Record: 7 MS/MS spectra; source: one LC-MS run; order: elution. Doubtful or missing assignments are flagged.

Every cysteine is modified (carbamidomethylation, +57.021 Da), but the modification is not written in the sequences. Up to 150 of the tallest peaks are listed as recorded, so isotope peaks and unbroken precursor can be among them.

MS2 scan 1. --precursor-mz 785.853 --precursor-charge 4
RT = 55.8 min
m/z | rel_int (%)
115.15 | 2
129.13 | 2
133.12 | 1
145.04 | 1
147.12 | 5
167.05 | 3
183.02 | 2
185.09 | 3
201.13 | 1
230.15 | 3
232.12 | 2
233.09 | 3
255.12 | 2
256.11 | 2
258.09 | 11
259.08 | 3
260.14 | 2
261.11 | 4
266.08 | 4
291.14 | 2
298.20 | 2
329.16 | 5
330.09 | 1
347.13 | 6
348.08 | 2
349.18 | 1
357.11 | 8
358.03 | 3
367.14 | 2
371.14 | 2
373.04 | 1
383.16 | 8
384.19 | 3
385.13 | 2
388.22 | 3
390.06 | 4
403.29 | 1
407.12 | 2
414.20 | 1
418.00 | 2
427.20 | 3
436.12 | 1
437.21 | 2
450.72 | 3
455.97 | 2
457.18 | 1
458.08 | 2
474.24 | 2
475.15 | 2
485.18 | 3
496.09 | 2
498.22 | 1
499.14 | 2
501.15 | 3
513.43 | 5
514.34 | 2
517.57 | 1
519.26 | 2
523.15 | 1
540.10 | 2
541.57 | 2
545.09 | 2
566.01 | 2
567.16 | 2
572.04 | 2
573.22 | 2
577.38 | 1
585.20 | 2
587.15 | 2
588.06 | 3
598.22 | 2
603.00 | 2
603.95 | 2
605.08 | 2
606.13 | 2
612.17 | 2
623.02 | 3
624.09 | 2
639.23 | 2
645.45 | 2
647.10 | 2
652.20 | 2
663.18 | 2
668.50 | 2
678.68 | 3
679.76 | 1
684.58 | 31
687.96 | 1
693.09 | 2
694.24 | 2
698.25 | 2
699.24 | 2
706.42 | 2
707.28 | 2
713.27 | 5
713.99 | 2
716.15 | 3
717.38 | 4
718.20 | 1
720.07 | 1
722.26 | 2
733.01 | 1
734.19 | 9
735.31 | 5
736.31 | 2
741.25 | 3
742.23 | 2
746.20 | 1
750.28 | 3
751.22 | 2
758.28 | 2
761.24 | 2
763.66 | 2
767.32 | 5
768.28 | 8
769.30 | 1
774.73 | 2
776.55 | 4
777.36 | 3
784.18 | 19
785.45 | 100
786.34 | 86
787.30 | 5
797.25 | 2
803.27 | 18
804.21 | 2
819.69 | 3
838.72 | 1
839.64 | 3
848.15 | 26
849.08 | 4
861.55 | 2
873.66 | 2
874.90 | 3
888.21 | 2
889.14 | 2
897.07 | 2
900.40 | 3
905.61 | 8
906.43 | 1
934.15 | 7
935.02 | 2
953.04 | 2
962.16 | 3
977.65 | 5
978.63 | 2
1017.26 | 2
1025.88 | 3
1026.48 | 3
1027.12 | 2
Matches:
1) MEEESGAPCVPSGN(deam)GAPGPKGEERPTQNEK, tentative, 50%
2) MEEESGAPCVPSGNGAPGPKGEERPTQN(deam)EK, tentative, 40%
3) MEEESGAPCVPSGNGAPGPKGEERPTQ(deam)NEK, doubtful, 5%
The doubt is over which residue is modified.
Peak annotations for the leading candidate:
| m/z | ion |
|---|---|
| 147.12 | y1 |
| 233.09 | a2 |
| 258.09 | y2-H2O |
| 261.11 | b2 |
| 519.26 | b4 |
| 588.06 | b5-H2O |
| 623.02 | y18^3 |
| 663.18 | b6 |
| 684.58 | y20^3 |
| 734.19 | b7 |
| 735.31 | b7 isotope |
| 819.69 | y15^2 |
| 848.15 | y16^2 |
| 905.61 | y17^2 |
| 934.15 | y18^2 |
| 1026.48 | y20^2 |

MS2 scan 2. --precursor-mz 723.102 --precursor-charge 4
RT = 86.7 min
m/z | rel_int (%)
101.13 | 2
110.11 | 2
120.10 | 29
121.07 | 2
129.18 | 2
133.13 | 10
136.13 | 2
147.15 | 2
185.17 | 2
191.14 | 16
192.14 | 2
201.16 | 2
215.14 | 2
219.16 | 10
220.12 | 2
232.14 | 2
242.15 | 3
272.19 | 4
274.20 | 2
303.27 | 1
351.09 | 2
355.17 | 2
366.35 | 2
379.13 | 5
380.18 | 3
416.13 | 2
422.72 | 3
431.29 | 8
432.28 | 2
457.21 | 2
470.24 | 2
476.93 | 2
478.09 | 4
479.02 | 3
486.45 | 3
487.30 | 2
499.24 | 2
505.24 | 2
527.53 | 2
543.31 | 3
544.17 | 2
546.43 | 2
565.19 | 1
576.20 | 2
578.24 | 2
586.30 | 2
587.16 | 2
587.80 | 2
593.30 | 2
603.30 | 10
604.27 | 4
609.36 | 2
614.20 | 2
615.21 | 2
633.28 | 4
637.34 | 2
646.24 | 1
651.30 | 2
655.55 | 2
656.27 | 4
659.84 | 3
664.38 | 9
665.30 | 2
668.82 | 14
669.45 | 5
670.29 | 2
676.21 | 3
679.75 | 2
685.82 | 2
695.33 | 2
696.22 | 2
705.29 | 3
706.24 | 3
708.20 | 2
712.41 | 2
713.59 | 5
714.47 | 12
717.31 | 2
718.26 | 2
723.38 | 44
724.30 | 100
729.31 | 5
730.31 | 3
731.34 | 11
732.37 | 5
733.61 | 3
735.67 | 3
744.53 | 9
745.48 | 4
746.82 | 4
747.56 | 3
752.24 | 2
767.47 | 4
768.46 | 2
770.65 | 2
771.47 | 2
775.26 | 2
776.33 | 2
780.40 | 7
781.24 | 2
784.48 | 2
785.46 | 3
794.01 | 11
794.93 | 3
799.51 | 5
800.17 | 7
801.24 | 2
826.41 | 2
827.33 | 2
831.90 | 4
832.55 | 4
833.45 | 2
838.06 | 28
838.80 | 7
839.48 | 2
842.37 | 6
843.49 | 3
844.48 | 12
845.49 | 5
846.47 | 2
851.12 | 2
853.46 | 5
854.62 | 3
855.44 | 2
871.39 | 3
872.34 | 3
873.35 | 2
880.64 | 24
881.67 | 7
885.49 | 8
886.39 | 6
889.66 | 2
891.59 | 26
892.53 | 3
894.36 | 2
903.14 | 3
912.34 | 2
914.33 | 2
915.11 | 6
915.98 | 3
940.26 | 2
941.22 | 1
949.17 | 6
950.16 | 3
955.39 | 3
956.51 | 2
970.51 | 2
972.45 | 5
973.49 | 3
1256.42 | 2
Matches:
1) FACN(deam)GTVIEHPEYGEVIQLQGDQRK, leaning, 75%
2) FACNGTVIEHPEYGEVIQ(deam)LQGDQRK, doubtful, 5%
The doubt is over which residue is modified.
Peak annotations for the leading candidate:
| m/z | ion |
|---|---|
| 110.11 | imm(H) |
| 120.10 | imm(F) |
| 136.13 | imm(Y) |
| 147.15 | y1 |
| 191.14 | a2 |
| 201.16 | b2-H2O |
| 219.16 | b2 |
| 303.27 | y2 |
| 379.13 | b3 |
| 422.72 | y7^2 |
| 431.29 | y3 |
| 432.28 | y3 isotope |
| 543.31 | y9^2 |
| 546.43 | y4 |
| 586.30 | y5-NH3 |
| 603.30 | y5 |
| 604.27 | y5 isotope |
| 731.34 | y6 |
| 732.37 | y6 isotope |
| 767.47 | y13^2 |
| 831.90 | y14^2 |
| 838.06 | y22^3 |
| 844.48 | y7 |
| 845.49 | y7 isotope |
| 853.46 | b15^2 |
| 880.64 | y15^2 |
| 885.49 | y23-H2O^3 or y23-NH3^3 |
| 903.14 | b16^2 |
| 949.17 | y16^2 |
| 972.45 | y8 |
| 973.49 | y8 isotope |

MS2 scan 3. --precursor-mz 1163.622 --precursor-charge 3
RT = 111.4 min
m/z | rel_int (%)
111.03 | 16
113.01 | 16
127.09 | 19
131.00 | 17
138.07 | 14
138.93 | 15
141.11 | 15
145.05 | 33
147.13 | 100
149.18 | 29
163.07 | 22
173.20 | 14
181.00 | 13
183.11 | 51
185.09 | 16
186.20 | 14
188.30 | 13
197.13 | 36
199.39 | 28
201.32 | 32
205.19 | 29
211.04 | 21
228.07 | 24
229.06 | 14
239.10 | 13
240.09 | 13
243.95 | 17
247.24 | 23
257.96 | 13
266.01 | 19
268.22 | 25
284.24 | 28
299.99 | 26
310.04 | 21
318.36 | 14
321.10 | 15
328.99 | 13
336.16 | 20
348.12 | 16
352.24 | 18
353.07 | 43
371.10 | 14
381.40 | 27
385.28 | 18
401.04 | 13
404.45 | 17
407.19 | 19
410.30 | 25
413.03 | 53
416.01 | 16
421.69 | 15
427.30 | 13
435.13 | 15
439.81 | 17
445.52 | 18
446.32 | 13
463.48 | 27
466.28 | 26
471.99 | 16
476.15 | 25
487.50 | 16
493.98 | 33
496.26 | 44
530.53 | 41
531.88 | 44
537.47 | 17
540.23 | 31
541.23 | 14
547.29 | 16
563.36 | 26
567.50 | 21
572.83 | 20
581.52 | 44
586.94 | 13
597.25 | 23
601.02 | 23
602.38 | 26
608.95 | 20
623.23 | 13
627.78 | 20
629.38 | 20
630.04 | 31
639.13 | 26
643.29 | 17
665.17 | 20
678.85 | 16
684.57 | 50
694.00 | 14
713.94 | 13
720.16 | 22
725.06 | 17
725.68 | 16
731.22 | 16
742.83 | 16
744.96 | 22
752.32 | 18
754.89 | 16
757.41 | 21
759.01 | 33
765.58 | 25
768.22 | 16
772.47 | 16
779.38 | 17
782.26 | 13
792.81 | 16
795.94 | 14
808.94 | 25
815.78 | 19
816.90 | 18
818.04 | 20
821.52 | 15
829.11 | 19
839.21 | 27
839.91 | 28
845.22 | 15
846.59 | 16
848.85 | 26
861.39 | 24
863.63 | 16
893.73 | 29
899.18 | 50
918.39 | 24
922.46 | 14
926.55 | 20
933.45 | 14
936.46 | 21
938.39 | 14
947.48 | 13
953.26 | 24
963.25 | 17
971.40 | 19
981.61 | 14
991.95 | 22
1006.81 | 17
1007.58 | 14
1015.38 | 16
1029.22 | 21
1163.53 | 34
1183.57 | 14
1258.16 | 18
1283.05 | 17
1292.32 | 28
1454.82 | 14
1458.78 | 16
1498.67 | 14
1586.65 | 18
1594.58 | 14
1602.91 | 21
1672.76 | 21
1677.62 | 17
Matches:
1) LGLPLPSDISEPTVSPVISTVQPTPTSNQQKEK selected as M+1, tentative, 60%
Peak annotations:
| m/z | ion |
|---|---|
| 147.13 | y1 |
| 266.01 | b3-H2O |
| 476.15 | b5-H2O |
| 493.98 | b5 |
| 530.53 | y9^2 |
| 531.88 | y4 |
| 861.39 | y7 |
| 899.18 | y25^3 |
| 1183.57 | y22^2 |
| 1602.91 | y30^2 |
| 1672.76 | y15 |

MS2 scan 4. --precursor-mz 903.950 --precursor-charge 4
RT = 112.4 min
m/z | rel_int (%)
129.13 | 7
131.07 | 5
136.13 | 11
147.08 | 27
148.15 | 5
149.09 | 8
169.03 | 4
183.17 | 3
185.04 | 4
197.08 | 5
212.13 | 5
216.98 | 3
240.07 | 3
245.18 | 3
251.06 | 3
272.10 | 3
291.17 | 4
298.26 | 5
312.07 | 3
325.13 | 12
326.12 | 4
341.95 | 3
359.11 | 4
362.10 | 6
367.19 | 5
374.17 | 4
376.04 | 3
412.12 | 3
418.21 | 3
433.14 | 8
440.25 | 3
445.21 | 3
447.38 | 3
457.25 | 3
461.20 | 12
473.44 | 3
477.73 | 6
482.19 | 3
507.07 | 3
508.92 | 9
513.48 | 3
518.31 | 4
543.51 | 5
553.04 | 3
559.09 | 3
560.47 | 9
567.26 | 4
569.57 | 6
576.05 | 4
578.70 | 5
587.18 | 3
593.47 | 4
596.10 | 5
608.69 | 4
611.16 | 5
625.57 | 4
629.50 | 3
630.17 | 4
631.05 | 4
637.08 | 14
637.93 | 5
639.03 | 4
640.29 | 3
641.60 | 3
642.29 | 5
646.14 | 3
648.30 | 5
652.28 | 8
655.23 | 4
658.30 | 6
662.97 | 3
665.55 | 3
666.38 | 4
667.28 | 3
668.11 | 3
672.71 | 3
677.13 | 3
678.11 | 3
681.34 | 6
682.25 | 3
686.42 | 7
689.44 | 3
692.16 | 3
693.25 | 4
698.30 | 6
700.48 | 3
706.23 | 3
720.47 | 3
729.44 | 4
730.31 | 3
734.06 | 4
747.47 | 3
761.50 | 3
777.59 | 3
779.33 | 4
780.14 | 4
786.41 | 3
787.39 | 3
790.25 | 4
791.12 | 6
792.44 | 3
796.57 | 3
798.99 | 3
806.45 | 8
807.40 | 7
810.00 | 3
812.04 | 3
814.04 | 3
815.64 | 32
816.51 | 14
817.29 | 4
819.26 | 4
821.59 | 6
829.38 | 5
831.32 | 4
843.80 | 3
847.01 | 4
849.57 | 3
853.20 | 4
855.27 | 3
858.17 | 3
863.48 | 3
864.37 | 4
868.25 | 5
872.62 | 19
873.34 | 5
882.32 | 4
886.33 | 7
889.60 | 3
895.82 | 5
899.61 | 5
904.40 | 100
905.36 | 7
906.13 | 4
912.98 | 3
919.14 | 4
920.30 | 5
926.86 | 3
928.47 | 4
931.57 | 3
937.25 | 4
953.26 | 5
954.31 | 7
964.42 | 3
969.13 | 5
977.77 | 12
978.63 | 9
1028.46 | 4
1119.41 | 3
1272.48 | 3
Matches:
1) SEDPIRPAALSYANSSPINPFLN(deam)GFHSAAAAAAAGR, leaning, 70%
Peak annotations:
| m/z | ion |
|---|---|
| 136.13 | imm(Y) |
| 216.98 | b2 |
| 374.17 | y4 |
| 445.21 | y5 |
| 587.18 | y7 |
| 637.08 | y14^2 |
| 658.30 | y8 |
| 698.30 | b6 |
| 729.44 | y9 |
| 815.64 | y17^2 |
| 872.62 | y18^2 |
| 977.77 | y20^2 |
| 1272.48 | y14 |

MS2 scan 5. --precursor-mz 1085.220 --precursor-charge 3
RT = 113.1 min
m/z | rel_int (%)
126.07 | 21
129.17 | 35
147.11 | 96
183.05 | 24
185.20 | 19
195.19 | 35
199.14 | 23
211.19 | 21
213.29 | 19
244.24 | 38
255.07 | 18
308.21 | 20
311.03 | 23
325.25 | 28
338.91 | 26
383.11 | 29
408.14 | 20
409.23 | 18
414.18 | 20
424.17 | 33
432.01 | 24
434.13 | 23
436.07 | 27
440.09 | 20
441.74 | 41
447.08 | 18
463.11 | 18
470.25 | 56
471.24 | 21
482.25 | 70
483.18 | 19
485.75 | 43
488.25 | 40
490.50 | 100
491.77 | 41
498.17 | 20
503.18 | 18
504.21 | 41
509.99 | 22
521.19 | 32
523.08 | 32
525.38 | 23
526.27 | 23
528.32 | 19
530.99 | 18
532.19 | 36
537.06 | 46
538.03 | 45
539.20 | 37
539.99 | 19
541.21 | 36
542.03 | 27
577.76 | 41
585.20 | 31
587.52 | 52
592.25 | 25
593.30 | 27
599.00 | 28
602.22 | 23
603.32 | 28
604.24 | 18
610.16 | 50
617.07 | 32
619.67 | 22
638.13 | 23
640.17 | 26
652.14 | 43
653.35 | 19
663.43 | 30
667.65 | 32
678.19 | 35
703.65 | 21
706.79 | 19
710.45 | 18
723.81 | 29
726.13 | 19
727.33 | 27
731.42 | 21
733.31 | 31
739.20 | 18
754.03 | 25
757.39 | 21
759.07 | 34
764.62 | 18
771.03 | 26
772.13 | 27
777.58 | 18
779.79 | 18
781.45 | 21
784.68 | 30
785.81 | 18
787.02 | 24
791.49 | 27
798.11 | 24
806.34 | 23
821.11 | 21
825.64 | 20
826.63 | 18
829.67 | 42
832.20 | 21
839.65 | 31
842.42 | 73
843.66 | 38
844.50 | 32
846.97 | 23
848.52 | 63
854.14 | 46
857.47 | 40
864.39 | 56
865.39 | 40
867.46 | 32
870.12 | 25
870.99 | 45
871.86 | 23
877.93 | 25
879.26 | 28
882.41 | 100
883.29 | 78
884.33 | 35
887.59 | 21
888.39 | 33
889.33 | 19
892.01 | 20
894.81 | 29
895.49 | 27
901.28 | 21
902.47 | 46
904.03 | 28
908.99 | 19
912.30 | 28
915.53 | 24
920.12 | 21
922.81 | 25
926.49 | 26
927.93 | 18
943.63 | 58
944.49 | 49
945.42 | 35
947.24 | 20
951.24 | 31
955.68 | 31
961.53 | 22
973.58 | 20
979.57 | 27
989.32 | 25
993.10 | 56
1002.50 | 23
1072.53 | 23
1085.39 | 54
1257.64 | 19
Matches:
1) LETGPPMGVPPPPPPPPDYMLPPSLHAPEPK selected as M+1, fairly confident, 90%
Peak annotations:
| m/z | ion |
|---|---|
| 147.11 | y1 |
| 244.24 | y2 |
| 470.25 | y4 |
| 471.24 | y4 isotope |
| 498.17 | b5 |
| 541.21 | y5 |
| 678.19 | y6 |
| 733.31 | b15^2 |
| 759.07 | y21^3 |
| 781.45 | b16^2 |
| 791.49 | y7 |
| 882.41 | b9 |
| 887.59 | b18^2 |
| 943.63 | y17^2 |
| 979.57 | b10 |
| 1072.53 | y10 |

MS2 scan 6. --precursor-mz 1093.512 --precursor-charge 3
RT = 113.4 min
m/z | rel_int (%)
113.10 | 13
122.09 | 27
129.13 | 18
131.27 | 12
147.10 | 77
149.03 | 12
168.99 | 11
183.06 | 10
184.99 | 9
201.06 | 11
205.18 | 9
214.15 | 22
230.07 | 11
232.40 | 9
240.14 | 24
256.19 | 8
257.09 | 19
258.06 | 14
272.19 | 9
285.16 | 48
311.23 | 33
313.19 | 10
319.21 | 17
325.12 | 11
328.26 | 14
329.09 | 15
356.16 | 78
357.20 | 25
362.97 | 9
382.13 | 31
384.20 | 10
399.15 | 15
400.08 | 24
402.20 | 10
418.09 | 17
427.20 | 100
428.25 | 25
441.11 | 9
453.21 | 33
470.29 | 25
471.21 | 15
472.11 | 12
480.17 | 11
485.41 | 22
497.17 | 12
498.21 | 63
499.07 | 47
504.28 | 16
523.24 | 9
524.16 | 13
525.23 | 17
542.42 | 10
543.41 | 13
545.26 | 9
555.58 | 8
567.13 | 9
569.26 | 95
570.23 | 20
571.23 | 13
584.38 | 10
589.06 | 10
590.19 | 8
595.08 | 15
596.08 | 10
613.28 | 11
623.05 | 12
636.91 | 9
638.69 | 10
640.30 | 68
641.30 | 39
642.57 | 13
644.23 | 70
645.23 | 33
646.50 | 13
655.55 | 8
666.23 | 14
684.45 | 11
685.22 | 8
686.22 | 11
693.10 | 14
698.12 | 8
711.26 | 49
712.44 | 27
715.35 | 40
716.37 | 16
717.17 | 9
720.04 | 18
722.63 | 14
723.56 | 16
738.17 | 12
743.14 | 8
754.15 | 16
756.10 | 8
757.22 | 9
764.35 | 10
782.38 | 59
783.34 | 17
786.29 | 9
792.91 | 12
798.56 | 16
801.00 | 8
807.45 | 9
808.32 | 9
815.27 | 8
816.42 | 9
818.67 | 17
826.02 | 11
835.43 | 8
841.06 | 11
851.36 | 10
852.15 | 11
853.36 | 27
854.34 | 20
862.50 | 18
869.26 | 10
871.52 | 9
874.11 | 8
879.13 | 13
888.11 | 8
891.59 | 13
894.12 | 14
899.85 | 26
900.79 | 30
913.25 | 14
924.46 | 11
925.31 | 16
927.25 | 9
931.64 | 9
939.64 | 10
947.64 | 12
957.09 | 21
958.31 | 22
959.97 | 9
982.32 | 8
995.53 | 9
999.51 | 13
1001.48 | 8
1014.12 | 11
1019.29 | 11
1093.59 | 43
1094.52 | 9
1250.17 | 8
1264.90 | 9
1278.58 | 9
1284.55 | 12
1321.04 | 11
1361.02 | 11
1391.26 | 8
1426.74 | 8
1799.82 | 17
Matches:
1) AAAAAAAAAAAAAAGEAIN(deam)PTYYDCHFAPEVSGR, tentative, 45%
Peak annotations:
| m/z | ion |
|---|---|
| 257.09 | a4 |
| 285.16 | b4 |
| 319.21 | y3 |
| 356.16 | b5 |
| 357.20 | b5 isotope |
| 399.15 | a6 |
| 427.20 | b6 |
| 428.25 | b6 isotope |
| 480.17 | b7-H2O |
| 498.21 | b7 |
| 569.26 | b8 |
| 570.23 | b8 isotope |
| 640.30 | b9 |
| 644.23 | y6 |
| 645.23 | y6 isotope |
| 711.26 | b10 |
| 712.44 | b10 isotope |
| 715.35 | y7 |
| 716.37 | y7 isotope |
| 743.14 | y19^3 |
| 756.10 | y20-H2O^3 |
| 764.35 | b11-H2O |
| 782.38 | b11 |
| 783.34 | b11 isotope |
| 801.00 | y13^2 |
| 835.43 | b12-H2O |
| 853.36 | b12 |
| 862.50 | y8 |
| 924.46 | b13 |
| 995.53 | b14 |
| 999.51 | y9 |
| 1014.12 | y17^2 |
| 1284.55 | y24^2 |
| 1391.26 | y27^2 |
| 1426.74 | y28^2 |

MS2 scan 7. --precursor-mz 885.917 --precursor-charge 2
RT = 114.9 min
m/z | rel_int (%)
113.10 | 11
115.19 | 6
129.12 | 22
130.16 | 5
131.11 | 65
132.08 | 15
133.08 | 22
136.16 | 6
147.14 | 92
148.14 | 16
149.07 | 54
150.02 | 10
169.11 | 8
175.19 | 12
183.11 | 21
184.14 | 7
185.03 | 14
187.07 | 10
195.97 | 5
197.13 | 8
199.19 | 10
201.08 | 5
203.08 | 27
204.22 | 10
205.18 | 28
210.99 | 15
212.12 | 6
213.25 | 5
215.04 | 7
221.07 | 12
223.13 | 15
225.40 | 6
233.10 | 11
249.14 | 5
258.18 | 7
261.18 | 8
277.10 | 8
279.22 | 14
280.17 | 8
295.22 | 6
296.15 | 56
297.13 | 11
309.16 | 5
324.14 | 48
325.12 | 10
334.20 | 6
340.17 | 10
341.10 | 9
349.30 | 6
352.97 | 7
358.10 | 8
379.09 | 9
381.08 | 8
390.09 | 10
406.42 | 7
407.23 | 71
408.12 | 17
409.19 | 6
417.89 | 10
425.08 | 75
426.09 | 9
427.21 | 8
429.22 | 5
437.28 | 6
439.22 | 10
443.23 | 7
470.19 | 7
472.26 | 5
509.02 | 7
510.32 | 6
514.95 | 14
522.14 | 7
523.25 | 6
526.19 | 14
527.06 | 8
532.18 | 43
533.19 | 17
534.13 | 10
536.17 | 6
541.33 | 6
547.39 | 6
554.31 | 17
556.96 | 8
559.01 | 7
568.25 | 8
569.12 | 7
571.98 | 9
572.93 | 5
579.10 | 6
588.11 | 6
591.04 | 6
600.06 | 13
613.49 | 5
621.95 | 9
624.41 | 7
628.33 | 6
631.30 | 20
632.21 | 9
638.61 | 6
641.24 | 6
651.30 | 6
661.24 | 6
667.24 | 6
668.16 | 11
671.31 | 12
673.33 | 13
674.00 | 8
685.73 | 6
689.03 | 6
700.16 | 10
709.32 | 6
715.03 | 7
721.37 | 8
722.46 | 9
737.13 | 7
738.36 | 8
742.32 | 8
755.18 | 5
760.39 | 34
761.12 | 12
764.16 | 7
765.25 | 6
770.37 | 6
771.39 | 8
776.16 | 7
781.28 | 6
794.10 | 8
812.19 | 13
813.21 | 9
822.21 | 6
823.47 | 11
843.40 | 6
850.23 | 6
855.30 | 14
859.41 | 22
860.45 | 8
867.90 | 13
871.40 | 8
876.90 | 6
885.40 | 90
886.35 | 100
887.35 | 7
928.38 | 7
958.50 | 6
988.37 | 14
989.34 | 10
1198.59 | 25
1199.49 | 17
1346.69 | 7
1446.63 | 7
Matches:
1) CYTFPIEVEVPMER selected as M+1, confident, 99%
Peak annotations:
| m/z | ion |
|---|---|
| 133.08 | a1 |
| 136.16 | imm(Y) |
| 175.19 | y1 |
| 296.15 | a2 |
| 324.14 | b2 |
| 407.23 | b3-H2O |
| 408.12 | b3-H2O isotope |
| 425.08 | b3 |
| 426.09 | b3 isotope |
| 532.18 | y4 |
| 533.19 | y4 isotope |
| 631.30 | y5 |
| 632.21 | y5 isotope |
| 641.24 | a5 |
| 651.30 | b5-H2O |
| 673.33 | y11^2 |
| 742.32 | y6-H2O |
| 760.39 | y6 |
| 859.41 | y7 |
| 860.45 | y7 isotope |
| 988.37 | y8 |
| 989.34 | y8 isotope |
| 1198.59 | y10 |
| 1199.49 | y10 isotope |
| 1446.63 | y12 |

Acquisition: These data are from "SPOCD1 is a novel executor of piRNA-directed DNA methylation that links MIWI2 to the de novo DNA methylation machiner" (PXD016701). Sampled organism(s): Mus musculus. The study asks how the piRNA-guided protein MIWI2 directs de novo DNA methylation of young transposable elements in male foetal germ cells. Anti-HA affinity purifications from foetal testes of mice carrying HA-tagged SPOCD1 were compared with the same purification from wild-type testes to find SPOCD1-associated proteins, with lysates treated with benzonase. E16.5 foetal testes (50 per replicate) lysed hypotonically, benzonase-treated, anti-HA magnetic bead IP, Rapigest elution, trypsin digestion, STAGE-tip desalting; nanoLC (50 cm EasySpray) on Orbitrap Fusion Lumos, label-free DDA. Conditions of this sample: material: foetal testis; time: embryonic day 16.5; genotype: Spocd1 HA-tagged (Spocd1HA/+); treatment: benzonase; extract: anti-HA immunoprecipitation. The protease here was trypsin. The mass spectrometer used was Orbitrap Fusion Lumos, with HCD as the fragmentation method. The fragment scans are low resolution (about ±0.5 m/z).